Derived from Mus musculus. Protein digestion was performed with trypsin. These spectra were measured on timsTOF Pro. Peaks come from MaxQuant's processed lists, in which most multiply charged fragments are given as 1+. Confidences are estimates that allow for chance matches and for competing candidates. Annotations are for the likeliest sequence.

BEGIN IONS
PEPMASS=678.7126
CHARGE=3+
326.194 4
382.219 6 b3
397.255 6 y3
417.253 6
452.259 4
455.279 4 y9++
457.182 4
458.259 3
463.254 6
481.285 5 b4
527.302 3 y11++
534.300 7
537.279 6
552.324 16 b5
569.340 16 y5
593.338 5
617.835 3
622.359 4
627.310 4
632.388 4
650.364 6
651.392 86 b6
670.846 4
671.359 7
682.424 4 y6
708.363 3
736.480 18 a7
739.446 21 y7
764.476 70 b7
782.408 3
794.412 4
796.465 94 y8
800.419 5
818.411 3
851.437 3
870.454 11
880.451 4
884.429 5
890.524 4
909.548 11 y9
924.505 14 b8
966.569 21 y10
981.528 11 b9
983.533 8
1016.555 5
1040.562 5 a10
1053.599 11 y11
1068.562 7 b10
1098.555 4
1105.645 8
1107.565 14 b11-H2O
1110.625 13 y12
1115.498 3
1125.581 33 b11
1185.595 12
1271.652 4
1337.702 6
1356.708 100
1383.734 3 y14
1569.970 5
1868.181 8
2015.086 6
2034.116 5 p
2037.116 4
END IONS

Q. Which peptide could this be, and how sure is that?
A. RPQVAVIC[+57.0215]GSGLGGLTAHLK
Confidence: 99%
Alternative assignments: n/a

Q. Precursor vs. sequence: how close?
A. The theoretical m/z is 678.7141, which gives an error of -2.2 ppm.

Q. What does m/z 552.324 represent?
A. Peak at m/z 552.324, assigned b5: the first 5 residues (RPQVA), charge 1+.

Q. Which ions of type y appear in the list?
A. y3, y5, y6, y7, y8, y9, y10, y11, y12 and y14.